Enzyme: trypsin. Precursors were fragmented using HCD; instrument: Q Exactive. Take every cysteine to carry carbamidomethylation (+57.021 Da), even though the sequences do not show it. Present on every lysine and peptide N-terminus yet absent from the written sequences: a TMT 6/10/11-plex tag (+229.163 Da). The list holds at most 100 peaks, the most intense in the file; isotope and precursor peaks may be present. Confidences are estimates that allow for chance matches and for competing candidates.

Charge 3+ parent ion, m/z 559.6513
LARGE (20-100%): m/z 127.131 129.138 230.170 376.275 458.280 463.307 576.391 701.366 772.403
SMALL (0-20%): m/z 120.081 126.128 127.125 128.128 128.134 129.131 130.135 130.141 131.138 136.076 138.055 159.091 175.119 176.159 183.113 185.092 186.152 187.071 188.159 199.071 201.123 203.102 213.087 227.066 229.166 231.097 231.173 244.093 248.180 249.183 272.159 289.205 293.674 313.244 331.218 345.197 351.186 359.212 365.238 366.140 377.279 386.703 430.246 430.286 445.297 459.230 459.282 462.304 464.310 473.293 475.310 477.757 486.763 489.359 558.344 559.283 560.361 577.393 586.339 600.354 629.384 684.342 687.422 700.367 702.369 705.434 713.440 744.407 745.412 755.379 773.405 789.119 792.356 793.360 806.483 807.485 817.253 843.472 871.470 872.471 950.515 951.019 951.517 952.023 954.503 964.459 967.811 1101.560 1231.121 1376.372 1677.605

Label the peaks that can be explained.
126.128,reporter
127.125,reporter
127.131,reporter
128.128,reporter
128.134,reporter
129.131,reporter
129.138,reporter
130.135,reporter
130.141,reporter
131.138,reporter
183.113,internal-VT-H2O
187.071,internal-DA
201.123,internal-VT
203.102,internal-TE-CO
213.087,internal-TE-H2O
230.170,cleaved tag
231.097,internal-TE
231.173,cleaved tag isotope
244.093,internal-QD
272.159,internal-AVT
345.197,b1
376.275,y1
377.279,y1 isotope
430.286,a2
445.297,y2-H2O
458.280,b2
459.282,b2 isotope
463.307,y2
464.310,y2 isotope
576.391,y3
577.393,y3 isotope
586.339,b3
684.342,b4-NH3
687.422,y4-H2O
701.366,b4
702.369,b4 isotope
705.434,y4
744.407,a5
745.412,a5 isotope
755.379,b5-NH3
772.403,b5
773.405,b5 isotope
806.483,y5
807.485,y5 isotope
843.472,a6
871.470,b6
872.471,b6 isotope
954.503,b7-H2O
1101.560,b8

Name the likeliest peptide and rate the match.
DLQDAVTELSK
Assignment confidence: 0.99

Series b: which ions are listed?
b1, b2, b3, b4, b5, b6 and b8.

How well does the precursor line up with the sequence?
The mass error is -4.6 ppm, as the calculated m/z is 559.6539.

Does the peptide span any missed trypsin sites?
Zero.